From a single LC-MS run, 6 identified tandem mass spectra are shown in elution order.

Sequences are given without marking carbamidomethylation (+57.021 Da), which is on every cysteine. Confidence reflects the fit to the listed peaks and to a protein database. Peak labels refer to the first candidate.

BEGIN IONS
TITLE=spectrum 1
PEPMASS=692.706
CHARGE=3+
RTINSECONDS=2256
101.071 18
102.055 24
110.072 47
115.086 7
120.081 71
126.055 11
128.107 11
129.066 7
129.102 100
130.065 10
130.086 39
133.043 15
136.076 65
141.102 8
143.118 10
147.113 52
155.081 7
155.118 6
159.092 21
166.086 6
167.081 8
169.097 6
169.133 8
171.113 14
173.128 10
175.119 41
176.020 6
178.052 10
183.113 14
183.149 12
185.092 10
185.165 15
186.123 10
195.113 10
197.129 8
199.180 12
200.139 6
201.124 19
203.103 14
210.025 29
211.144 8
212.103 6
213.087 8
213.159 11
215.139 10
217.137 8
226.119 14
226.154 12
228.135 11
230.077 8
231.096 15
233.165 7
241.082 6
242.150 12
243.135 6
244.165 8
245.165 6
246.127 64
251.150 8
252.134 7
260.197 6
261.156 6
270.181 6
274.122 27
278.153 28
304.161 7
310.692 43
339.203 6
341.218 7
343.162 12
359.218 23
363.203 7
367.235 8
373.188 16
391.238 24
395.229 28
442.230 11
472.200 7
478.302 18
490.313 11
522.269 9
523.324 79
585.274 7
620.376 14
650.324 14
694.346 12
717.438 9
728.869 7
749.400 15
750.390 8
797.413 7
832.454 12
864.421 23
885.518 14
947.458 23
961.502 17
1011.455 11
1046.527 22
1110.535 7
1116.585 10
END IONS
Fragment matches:
* 102.055 = Imm-E
* 129.102 = y1-H2O+
* 130.086 = y1-NH3+
* 147.113 = y1+
* 226.154 = b2+
* 278.153 = y2+
* 310.692 = b6++
* 343.162 = int. DNL
* 359.218 = b7++
* 363.203 = int. PPPA
* 391.238 = y3+
* 395.229 = int. PPSL
* 442.230 = int. DNLV
* 472.200 = int. EDNL
* 523.324 = b5+
* 620.376 = b6+
* 728.869 = y13++
* 832.454 = y7+
* 885.518 = b9+
* 961.502 = y8+
Putative IDs:
* KPPSLPPPATEEDNLVIMK - 99%
Source protein: Regulator of G-protein signaling 22 (RGS22, Q8NE09)

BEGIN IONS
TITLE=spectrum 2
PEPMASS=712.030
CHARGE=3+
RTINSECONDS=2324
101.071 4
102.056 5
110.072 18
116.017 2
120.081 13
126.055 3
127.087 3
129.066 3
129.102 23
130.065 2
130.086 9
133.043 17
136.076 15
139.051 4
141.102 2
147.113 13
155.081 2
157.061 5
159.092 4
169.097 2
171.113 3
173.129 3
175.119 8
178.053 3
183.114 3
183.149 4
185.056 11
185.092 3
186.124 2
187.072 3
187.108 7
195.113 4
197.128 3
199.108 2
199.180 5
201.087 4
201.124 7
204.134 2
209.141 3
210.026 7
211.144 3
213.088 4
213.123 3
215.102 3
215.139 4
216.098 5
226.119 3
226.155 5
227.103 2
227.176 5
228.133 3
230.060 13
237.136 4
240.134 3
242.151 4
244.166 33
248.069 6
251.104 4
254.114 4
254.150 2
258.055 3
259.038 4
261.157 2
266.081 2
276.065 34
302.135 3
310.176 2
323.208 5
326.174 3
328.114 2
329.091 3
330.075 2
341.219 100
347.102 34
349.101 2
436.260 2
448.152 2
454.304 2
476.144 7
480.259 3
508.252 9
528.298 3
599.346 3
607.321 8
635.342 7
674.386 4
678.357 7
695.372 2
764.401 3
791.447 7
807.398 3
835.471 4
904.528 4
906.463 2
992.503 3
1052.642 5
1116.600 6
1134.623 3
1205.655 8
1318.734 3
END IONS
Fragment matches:
* 102.056 = Imm-E
* 110.072 = Imm-H
* 129.102 = y1-H2O+
* 130.086 = y1-NH3+
* 133.043 = a1+
* 147.113 = y1+
* 169.097 = int. SV-H2O
* 171.113 = y3++
* 183.149 = int. IP-CO
* 185.092 = int. PS
* 187.072 = int. DA
* 187.108 = int. SV
* 195.113 = int. PP
* 197.128 = int. LT-H2O
* 199.108 = int. EP-CO
* 199.180 = int. IL-CO
* 201.087 = int. AE
* 209.141 = int. VH-CO
* 211.144 = int. IP
* 215.139 = int. LT
* 226.155 = y2-H2O+
* 227.103 = int. EP
* 227.176 = int. IL
* 237.136 = int. VH
* 244.166 = y2+
* 248.069 = a2+
* 258.055 = b2-H2O+
* 276.065 = b2+
* 302.135 = int. TEA
* 323.208 = y3-H2O+
* 329.091 = b3-H2O+
* 341.219 = y3+
* 347.102 = b3+
* 448.152 = a4+
* 454.304 = y4+
* 476.144 = b4+
* 508.252 = int. PSSVH
* 607.321 = int. PSSVHV
* 1052.642 = y10+
Putative IDs:
* CDAEPSSVHVAILTEAIPPK - 90%
Source protein: BPI fold-containing family A member 3 (BPIFA3, Q9BQP9)

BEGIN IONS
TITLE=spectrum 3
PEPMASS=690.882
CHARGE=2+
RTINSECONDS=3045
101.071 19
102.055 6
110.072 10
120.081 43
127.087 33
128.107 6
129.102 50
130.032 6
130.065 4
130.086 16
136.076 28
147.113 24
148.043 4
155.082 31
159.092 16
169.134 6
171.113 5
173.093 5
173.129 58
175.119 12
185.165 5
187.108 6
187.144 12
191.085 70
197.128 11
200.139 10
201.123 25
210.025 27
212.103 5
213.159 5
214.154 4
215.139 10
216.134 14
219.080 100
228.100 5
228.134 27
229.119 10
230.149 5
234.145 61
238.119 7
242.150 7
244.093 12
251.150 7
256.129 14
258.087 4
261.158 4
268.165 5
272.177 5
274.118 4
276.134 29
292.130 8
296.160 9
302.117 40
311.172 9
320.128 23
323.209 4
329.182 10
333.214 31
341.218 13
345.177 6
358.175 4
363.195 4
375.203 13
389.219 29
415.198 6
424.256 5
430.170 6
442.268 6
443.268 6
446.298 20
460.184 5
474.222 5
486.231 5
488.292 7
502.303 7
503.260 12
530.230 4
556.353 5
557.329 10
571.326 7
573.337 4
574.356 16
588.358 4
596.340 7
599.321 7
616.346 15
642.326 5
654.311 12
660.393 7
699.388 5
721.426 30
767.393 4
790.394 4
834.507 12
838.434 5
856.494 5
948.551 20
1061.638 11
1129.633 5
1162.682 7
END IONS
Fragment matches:
* 101.071 = Imm-Q
* 120.081 = Imm-F
* 129.102 = y1-H2O+
* 130.086 = y1-NH3+
* 147.113 = y1+
* 155.082 = b2-CH4SO+
* 173.093 = int. AT
* 185.165 = int. IV-CO
* 187.108 = int. VS
* 187.144 = int. TL-CO
* 191.085 = a2+
* 197.128 = int. TL-H2O
* 200.139 = int. LN-CO
* 213.159 = int. IV
* 214.154 = int. QI-CO
* 215.139 = int. TL
* 216.134 = y2-H2O+
* 219.080 = b2+
* 228.134 = int. LN
* 234.145 = y2+
* 242.150 = int. QI
* 256.129 = b3-CH4SO+
* 261.158 = int. LF
* 276.134 = int. FQ
* 292.130 = a3+
* 302.117 = b3-H2O+
* 311.172 = int. TLN-H2O
* 320.128 = b3+
* 329.182 = int. TLN
* 333.214 = y3+
* 341.218 = int. LNL
* 375.203 = int. NLF
* 389.219 = int. LFQ
* 415.198 = b4-H2O+
* 442.268 = int. TLNL
* 446.298 = y4+
* 502.303 = int. LFQI
* 503.260 = int. NLFQ
* 530.230 = b5-NH3+
* 557.329 = y5-NH3+
* 573.337 = y10-NH3++
* 574.356 = y5+
* 596.340 = b6-CH4SO+
* 642.326 = b6-H2O+
* 721.426 = y6+
* 834.507 = y7+
* 948.551 = y8+
* 1061.638 = y9+
* 1162.682 = y10+
Putative IDs:
* M[+15.9949]ATLNLFQIVSK - 99%
Source protein: Coiled-coil domain-containing protein 42 (CCDC42, Q96M95)

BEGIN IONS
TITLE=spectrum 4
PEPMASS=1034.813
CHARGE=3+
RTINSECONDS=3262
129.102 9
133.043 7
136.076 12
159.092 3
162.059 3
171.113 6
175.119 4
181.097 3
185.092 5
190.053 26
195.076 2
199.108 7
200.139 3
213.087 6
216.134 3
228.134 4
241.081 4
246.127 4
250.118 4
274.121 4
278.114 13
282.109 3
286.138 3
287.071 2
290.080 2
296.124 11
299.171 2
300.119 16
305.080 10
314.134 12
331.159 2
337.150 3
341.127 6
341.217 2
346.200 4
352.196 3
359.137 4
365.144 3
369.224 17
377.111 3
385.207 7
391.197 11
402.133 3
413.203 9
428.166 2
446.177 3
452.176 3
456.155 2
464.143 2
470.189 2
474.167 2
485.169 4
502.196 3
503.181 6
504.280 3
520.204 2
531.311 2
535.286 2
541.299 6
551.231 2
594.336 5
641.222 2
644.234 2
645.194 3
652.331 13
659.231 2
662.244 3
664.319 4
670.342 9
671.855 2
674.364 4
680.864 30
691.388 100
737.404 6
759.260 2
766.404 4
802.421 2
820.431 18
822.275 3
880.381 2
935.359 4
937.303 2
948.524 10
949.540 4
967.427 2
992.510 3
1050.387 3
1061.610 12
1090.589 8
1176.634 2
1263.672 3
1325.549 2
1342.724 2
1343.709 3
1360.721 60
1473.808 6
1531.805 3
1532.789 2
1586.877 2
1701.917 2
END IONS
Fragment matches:
* 133.043 = Imm-C(cam)
* 136.076 = Imm-Y
* 162.059 = a1+
* 171.113 = int. PT-CO
* 175.119 = y1+
* 181.097 = int. PT-H2O
* 185.092 = int. PS
* 190.053 = b1+
* 199.108 = int. PT
* 200.139 = int. NL-CO
* 213.087 = int. DP
* 228.134 = int. NL
* 241.081 = b2-CH4SO+
* 246.127 = int. CI-CO
* 250.118 = int. YN-CO
* 274.121 = int. CI
* 278.114 = int. YN
* 282.109 = int. PSD-H2O
* 287.071 = b2-H2O+
* 290.080 = int. EC
* 296.124 = int. DPT-H2O
* 300.119 = int. PSD
* 305.080 = b2+
* 314.134 = int. DPT
* 341.127 = int. PTC-H2O
* 341.217 = int. NLI
* 346.200 = y6++
* 352.196 = y3-NH3+
* 359.137 = int. PTC
* 369.224 = y3+
* 377.111 = int. SEC
* 391.197 = int. IYN
* 402.133 = b3+
* 413.203 = int. IPSD
* 464.143 = int. CSSE
* 474.167 = int. DPTC
* 485.169 = b4-H2O+
* 503.181 = b4+
* 504.280 = int. IYNL
* 531.311 = y9++
* 541.299 = int. PSDLK
* 551.231 = int. CIYN
* 594.336 = y5+
* 645.194 = b5-H2O+
* 662.244 = int. PTCSSE
* 670.342 = int. PSDLKE
* 671.855 = y12-H2O++
* 674.364 = y6-NH3+
* 680.864 = y12++
* 691.388 = y6+
* 737.404 = y13++
* 802.421 = y7-H2O+
* 820.431 = y7+
* 948.524 = y8+
* 1061.610 = y9+
* 1176.634 = y10+
* 1263.672 = y11+
* 1360.721 = y12+
* 1473.808 = y13+
* 1586.877 = y14+
Putative IDs:
* [+42.0106]-M[+15.9949]DPTCSSECIYNLIPSDLKEPPQPPR - 99%
Source protein: Enkurin (ENKUR, Q8TC29)

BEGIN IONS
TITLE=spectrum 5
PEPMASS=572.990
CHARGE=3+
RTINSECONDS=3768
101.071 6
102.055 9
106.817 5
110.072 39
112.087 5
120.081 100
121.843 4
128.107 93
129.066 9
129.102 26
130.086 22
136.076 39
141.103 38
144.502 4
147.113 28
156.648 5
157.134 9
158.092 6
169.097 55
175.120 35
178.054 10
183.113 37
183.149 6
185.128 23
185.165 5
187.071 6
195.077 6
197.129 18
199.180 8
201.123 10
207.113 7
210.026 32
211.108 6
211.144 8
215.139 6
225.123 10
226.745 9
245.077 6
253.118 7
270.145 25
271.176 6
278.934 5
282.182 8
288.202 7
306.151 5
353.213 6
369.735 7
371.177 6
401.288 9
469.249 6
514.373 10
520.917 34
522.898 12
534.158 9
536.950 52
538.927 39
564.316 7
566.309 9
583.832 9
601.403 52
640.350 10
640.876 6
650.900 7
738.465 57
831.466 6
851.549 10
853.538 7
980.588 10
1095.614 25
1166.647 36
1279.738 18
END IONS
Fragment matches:
* 102.055 = Imm-E
* 110.072 = Imm-H
* 112.087 = Imm-R-NH3
* 128.107 = a1+
* 158.092 = y1-NH3+
* 175.120 = y1+
* 253.118 = b2-NH3+
* 270.145 = b2+
* 271.176 = y2-NH3+
* 282.182 = int. PAL
* 288.202 = y2+
* 369.735 = y6++
* 401.288 = y3+
* 514.373 = y4+
* 583.832 = y10++
* 601.403 = y5+
* 738.465 = y6+
* 851.549 = y7+
* 980.588 = y8+
* 1095.614 = y9+
* 1166.647 = y10+
* 1279.738 = y11+
Putative IDs:
* [+42.0106]-LNPALADELHSLLIR - 90%
Source protein: LRP2-binding protein (LRP2BP, Q9P2M1)

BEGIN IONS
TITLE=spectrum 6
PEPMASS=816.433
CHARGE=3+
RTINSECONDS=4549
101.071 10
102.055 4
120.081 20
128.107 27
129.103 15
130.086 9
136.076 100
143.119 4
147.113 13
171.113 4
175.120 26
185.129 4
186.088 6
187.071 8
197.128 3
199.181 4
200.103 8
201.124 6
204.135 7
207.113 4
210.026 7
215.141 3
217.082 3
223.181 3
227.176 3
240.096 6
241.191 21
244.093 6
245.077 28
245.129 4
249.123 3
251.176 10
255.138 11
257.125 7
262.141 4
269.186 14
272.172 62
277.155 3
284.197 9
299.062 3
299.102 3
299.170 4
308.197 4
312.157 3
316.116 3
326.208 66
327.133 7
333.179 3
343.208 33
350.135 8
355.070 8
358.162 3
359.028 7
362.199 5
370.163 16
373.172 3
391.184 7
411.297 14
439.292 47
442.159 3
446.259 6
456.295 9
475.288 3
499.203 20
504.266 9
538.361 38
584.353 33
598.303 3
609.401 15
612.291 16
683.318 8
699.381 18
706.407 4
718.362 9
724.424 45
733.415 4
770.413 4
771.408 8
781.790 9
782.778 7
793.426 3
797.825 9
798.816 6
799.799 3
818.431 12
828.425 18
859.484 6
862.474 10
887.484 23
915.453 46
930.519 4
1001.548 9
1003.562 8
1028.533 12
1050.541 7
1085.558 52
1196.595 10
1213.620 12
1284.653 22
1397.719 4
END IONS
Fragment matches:
* 101.071 = Imm-Q
* 102.055 = Imm-E
* 128.107 = a1+
* 136.076 = Imm-Y
* 143.119 = int. LG-CO
* 171.113 = int. LG
* 175.120 = y1+
* 185.129 = int. IA
* 186.088 = int. QG
* 187.071 = int. AD
* 200.103 = int. AQ
* 201.124 = int. LS
* 217.082 = int. SE
* 241.191 = a2+
* 244.093 = int. DQ
* 245.077 = int. ED
* 251.176 = b2-H2O+
* 257.125 = int. AQG
* 269.186 = b2+
* 272.172 = y2+
* 277.155 = int. YI
* 284.197 = int. LGL
* 299.170 = int. QGL
* 308.197 = b3-H2O+
* 326.208 = b3+
* 327.133 = int. YY
* 343.208 = y3+
* 350.135 = int. ADY
* 411.297 = a4+
* 439.292 = b4+
* 442.159 = int. DYY
* 456.295 = y4+
* 538.361 = b5+
* 584.353 = y5+
* 598.303 = y11-H2O++
* 609.401 = b6+
* 699.381 = y6+
* 706.407 = b7-H2O+
* 724.424 = b7+
* 828.425 = y7+
* 887.484 = b8+
* 915.453 = y8+
* 1028.533 = y9+
* 1050.541 = b9+
* 1085.558 = y10+
* 1196.595 = y11-NH3+
* 1213.620 = y11+
* 1284.653 = y12+
Putative IDs:
* [+42.0106]-ILGLVADYYIAQGLSEDQLAPR - 99%
Source protein: Radial spoke head protein 9 homolog (RSPH9, Q9H1X1)

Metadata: Sample species: Homo sapiens. Sample conditions: material: ejaculated spermatozoa. Enzymatic digestion was performed using trypsin. Note that fragmentation was by HCD.